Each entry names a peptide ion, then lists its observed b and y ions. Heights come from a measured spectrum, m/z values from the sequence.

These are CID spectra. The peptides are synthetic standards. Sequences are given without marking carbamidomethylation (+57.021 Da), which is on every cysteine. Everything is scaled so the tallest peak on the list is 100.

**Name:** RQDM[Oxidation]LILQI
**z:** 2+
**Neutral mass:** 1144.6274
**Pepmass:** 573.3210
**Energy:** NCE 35
507.77/100 "b8²⁺"
773.40/48 "b6"
886.48/37 "b7"
443.74/34 "b7²⁺"
387.20/19 "b6²⁺"
373.24/18 "y3"
486.33/14 "y4"
260.16/13 "y2"
1014.54/12 "b8"
547.23/6 "b4"
660.31/5 "b5"
400.19/2 "b3"
599.41/2 "y5"
285.17/2 "b2"
861.48/1 "y7"
274.12/1 "b4²⁺"
746.45/1 "y6"
//

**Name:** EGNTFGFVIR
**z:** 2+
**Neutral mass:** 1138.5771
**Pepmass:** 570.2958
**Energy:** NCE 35
591.36/100 "y5"
387.27/45 "y3"
738.43/35 "y6"
288.20/24 "y2"
549.23/13 "b5"
534.34/12 "y4"
839.48/8 "y7"
402.16/8 "b4"
175.12/4 "y1"
965.47/3 "b9"
852.39/2 "b8"
477.26/2 "y8²⁺"
301.11/2 "b3"
953.52/2 "y8"
606.25/2 "b6"
505.77/2 "y9²⁺"
753.32/1 "b7"
1010.54/1 "y9"
420.24/1 "y7²⁺"
187.07/1 "b2"
369.72/1 "y6²⁺"
296.18/1 "y5²⁺"
//

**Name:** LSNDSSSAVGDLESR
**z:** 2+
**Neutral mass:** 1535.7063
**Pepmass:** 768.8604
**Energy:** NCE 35
676.33/100 "y6"
775.39/27 "y7"
933.46/23 "y9"
1020.50/21 "y10"
846.43/21 "y8"
861.39/18 "b9"
1107.53/18 "y11"
504.28/16 "y4"
619.30/12 "y5"
262.15/8 "y2"
668.80/7 "y13²⁺"
391.19/7 "y3"
430.19/7 "b4"
1222.55/7 "y12"
1033.44/6 "b11"
1275.57/5 "b13"
712.32/5 "y14²⁺"
517.23/4 "b5"
1146.53/3 "b12"
691.29/3 "b7"
918.42/3 "b10"
604.26/3 "b6"
1336.60/2 "y13"
1362.60/1 "b14"
315.17/1 "b3"
611.78/1 "y12²⁺"
1423.63/1 "y14"
510.75/1 "y10²⁺"
467.24/1 "y9²⁺"
388.20/1 "y7²⁺"
554.27/1 "y11²⁺"
762.33/1 "b8"
//

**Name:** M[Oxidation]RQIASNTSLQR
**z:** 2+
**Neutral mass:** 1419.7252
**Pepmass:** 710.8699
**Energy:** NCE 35
1117.60/100 "y10"
876.45/92 "y8"
1118.56/72 "b10"
989.54/49 "y9"
1246.62/47 "b11"
805.42/45 "y7"
637.35/43 "y11²⁺"
703.36/39 "b6"
1273.70/34 "y11"
545.29/32 "b4"
604.34/28 "y5"
918.45/20 "b8"
616.32/19 "b5"
503.24/19 "b9²⁺"
503.29/19 "y4"
718.38/16 "y6"
817.40/14 "b7"
1005.48/13 "b9"
304.14/12 "b2"
559.30/11 "y10²⁺"
559.78/11 "b10²⁺"
416.26/11 "y3"
623.81/10 "b11²⁺"
432.20/9 "b3"
303.18/8 "y2"
459.73/7 "b8²⁺"
409.20/5 "b7²⁺"
495.27/5 "y9²⁺"
352.18/4 "b6²⁺"
403.21/3 "y7²⁺"
//

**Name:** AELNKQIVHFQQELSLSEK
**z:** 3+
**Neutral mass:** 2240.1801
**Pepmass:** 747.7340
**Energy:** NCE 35
964.52/100 "y16²⁺"
673.34/92 "y11²⁺"
1021.06/83 "y17²⁺"
907.49/72 "y15²⁺"
843.45/64 "y14²⁺"
1208.62/53 "y10"
896.52/51 "b8"
517.29/46 "b9²⁺"
933.49/45 "y8"
1061.55/40 "y9"
722.88/37 "y12²⁺"
779.42/37 "y13²⁺"
676.39/31 "y6"
805.43/30 "y7"
563.30/26 "y5"
839.95/25 "b14²⁺"
1048.04/25 "b18²⁺"
1033.58/23 "b9"
604.81/22 "y10²⁺"
797.45/21 "b7"
684.37/19 "b6"
783.41/18 "b13²⁺"
1345.67/18 "y11"
590.83/16 "b10²⁺"
363.19/15 "y3"
983.52/14 "b17²⁺"
654.86/13 "b11²⁺"
940.01/12 "b16²⁺"
883.47/11 "b15²⁺"
428.21/8 "b4"
467.25/6 "y8²⁺"
476.27/6 "y4"
314.17/5 "b3"
556.31/5 "b5"
276.16/5 "y2"
1180.65/5 "b10"
1444.74/4 "y12"
399.23/3 "b7²⁺"
1557.83/2 "y13"
1308.71/2 "b11"
1565.81/1 "b13"
1085.58/1 "y18²⁺"
403.22/1 "y7²⁺"
448.76/1 "b8²⁺"
342.69/1 "b6²⁺"
1685.89/1 "y14"
1436.76/1 "b12"
//

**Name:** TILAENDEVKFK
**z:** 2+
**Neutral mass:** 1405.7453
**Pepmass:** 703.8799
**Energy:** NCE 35
596.81/100 "y10²⁺"
1079.54/45 "y9"
1192.62/35 "y10"
1008.50/31 "y8"
879.46/21 "y7"
650.39/11 "y5"
328.22/10 "b3"
765.41/9 "y6"
215.14/9 "b2"
521.34/8 "y4"
540.27/8 "y9²⁺"
422.28/8 "y3"
294.18/7 "y2"
1260.65/6 "b11"
757.37/4 "b7"
504.75/4 "y8²⁺"
653.36/4 "y11²⁺"
886.42/4 "b8"
985.48/4 "b9"
399.26/3 "b4"
528.30/2 "b5"
440.23/2 "y7²⁺"
630.83/2 "b11²⁺"
1113.58/1 "b10"
642.35/1 "b6"
557.29/1 "b10²⁺"
383.21/1 "y6²⁺"
//

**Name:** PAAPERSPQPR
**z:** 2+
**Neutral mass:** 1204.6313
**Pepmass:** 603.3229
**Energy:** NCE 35
934.47/100 "b9"
584.32/94 "y5"
370.71/75 "y6²⁺"
497.28/64 "y4"
483.76/62 "y8²⁺"
554.80/48 "y10²⁺"
240.13/48 "b3"
519.28/45 "y9²⁺"
272.17/33 "y2"
622.33/31 "b6"
740.42/29 "y6"
466.23/28 "b5"
1031.53/28 "b10"
709.36/23 "b7"
467.74/11 "b9²⁺"
966.51/11 "y8"
516.27/7 "b10²⁺"
435.23/5 "y7²⁺"
400.23/5 "y3"
355.19/4 "b7²⁺"
175.12/4 "y1"
806.42/4 "b8"
403.71/3 "b8²⁺"
1037.55/3 "y9"
337.19/2 "b4"
169.10/2 "b2"
1108.59/1 "y10"
//

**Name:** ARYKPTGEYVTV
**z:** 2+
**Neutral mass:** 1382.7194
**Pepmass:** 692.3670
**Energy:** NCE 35
583.30/100 "b10²⁺"
633.83/38 "b11²⁺"
519.30/38 "b4"
533.77/27 "b9²⁺"
903.47/16 "b8"
1165.60/16 "b10"
865.43/13 "y8"
1066.53/7 "b9"
452.24/5 "b8²⁺"
391.21/5 "b3"
610.31/5 "y5"
219.13/5 "y2"
616.36/5 "b5"
228.15/4 "b2"
717.40/2 "b6"
774.43/2 "b7"
1156.59/2 "y10"
387.72/2 "b7²⁺"
318.20/2 "y3"
481.27/2 "y4"
359.21/1 "b6²⁺"
993.53/1 "y9"
768.38/1 "y7"
497.27/1 "y9²⁺"
667.33/1 "y6"
1266.65/1 "b11"
//

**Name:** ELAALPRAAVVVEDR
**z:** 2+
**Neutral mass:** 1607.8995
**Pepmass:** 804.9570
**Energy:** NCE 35
740.44/100 "y14²⁺"
1434.80/85 "b14"
1319.77/68 "b13"
787.43/42 "y7"
290.15/29 "y2"
1091.66/18 "b11"
1190.73/18 "b12"
858.47/16 "y8"
556.31/13 "y10²⁺"
992.59/11 "b10"
751.45/10 "b7"
617.33/8 "y5"
716.39/7 "y6"
648.38/7 "y12²⁺"
612.86/7 "y11²⁺"
683.89/6 "y13²⁺"
385.21/5 "b4"
518.26/5 "y4"
314.17/4 "b3"
893.52/4 "b9"
822.48/4 "b8"
1111.62/3 "y10"
498.29/3 "b5"
419.19/2 "y3"
243.13/2 "b2"
595.34/1 "b6"
546.33/1 "b11²⁺"
717.90/1 "b14²⁺"
660.39/1 "b13²⁺"
1014.57/1 "y9"
447.26/1 "b9²⁺"
411.75/1 "b8²⁺"
496.80/1 "b10²⁺"
1366.78/1 "y13"
394.22/1 "y7²⁺"
//

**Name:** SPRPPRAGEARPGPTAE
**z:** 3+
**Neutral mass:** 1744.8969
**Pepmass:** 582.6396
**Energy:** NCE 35
703.36/100 "y14²⁺"
571.27/25 "y6"
474.75/24 "b9²⁺"
510.27/23 "b10²⁺"
798.41/18 "y8"
346.20/12 "b6²⁺"
1055.51/7 "y11"
528.26/6 "y11²⁺"
341.19/5 "b3"
654.84/5 "y13²⁺"
727.37/4 "y7"
219.10/4 "y2"
410.23/4 "b8²⁺"
606.31/4 "y12²⁺"
984.47/3 "y10"
948.50/3 "b9"
417.20/3 "y4"
438.25/3 "b4"
492.74/3 "y10²⁺"
691.40/2 "b6"
764.41/2 "b15²⁺"
762.44/2 "b7"
381.72/2 "b7²⁺"
1019.54/2 "b10"
535.30/2 "b5"
665.36/2 "b13²⁺"
819.46/2 "b8"
588.32/1 "b11²⁺"
781.41/1 "y15²⁺"
927.45/1 "y9"
185.09/1 "b2"
464.23/1 "y9²⁺"
268.15/1 "b5²⁺"
320.15/1 "y3"
636.85/1 "b12²⁺"
171.10/1 "b3²⁺"
1308.67/1 "y13"
//

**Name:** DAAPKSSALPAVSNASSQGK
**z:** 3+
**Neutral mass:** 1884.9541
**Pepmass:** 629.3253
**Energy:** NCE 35
523.27/100 "y11²⁺"
691.34/86 "y7"
841.44/83 "b9"
841.92/83 "b18²⁺"
554.80/74 "b12²⁺"
778.37/54 "y8"
506.26/41 "y5"
598.32/35 "b13²⁺"
505.27/25 "b11²⁺"
734.38/22 "b16²⁺"
577.29/19 "y6"
419.22/19 "y4"
469.75/15 "b10²⁺"
1009.53/12 "b11"
728.36/11 "b8"
655.34/10 "b14²⁺"
877.44/10 "y9"
421.22/9 "b9²⁺"
814.93/9 "y17²⁺"
870.43/9 "b19²⁺"
1045.53/6 "y11"
948.47/6 "y10"
204.13/5 "y2"
258.11/5 "b3"
332.19/4 "y3"
439.22/3 "y9²⁺"
579.81/3 "y12²⁺"
187.07/3 "b2"
355.16/3 "b4"
1108.60/2 "b12"
938.49/2 "b10"
389.69/2 "y8²⁺"
289.15/1 "y6²⁺"
657.32/1 "b7"
615.33/1 "y13²⁺"
570.29/1 "b6"
329.16/1 "b7²⁺"
346.17/1 "y7²⁺"
766.41/1 "y16²⁺"
364.68/1 "b8²⁺"
242.13/1 "b5²⁺"
702.36/1 "y15²⁺"
210.12/1 "y4²⁺"
1195.63/1 "b13"
285.65/1 "b6²⁺"
//

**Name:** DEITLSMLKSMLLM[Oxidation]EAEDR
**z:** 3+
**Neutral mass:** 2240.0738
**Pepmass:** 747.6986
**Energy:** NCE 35
738.40/100 "b13²⁺"
903.45/62 "b8"
876.44/55 "b15²⁺"
726.37/54 "y12²⁺"
942.47/47 "y16²⁺"
681.85/41 "b12²⁺"
766.30/40 "y6"
999.01/36 "y17²⁺"
619.27/35 "y5"
835.40/32 "y14²⁺"
976.47/32 "b17²⁺"
659.32/27 "b6"
669.82/26 "y11²⁺"
791.89/23 "y13²⁺"
992.47/20 "y8"
605.78/16 "y10²⁺"
879.39/16 "y7"
911.95/16 "b16²⁺"
891.94/16 "y15²⁺"
572.29/15 "b5"
440.20/15 "y7²⁺"
1118.58/15 "b10"
358.16/14 "b3"
625.31/14 "b11²⁺"
811.91/13 "b14²⁺"
490.23/12 "y4"
1249.62/11 "b11"
419.19/11 "y3"
245.08/10 "b2"
459.21/9 "b4"
562.26/9 "y9²⁺"
290.15/9 "y2"
1033.99/8 "b18²⁺"
516.28/7 "b9²⁺"
790.37/7 "b7"
496.74/7 "y8²⁺"
1362.70/7 "b12"
383.66/5 "y6²⁺"
1123.51/5 "y9"
1338.64/4 "y11"
1031.54/4 "b9"
1475.78/4 "b13"
1063.53/4 "y18²⁺"
1210.54/2 "y10"
245.62/1 "y4²⁺"
1822.90/1 "b16"
310.14/1 "y5²⁺"
1622.82/1 "b14"
//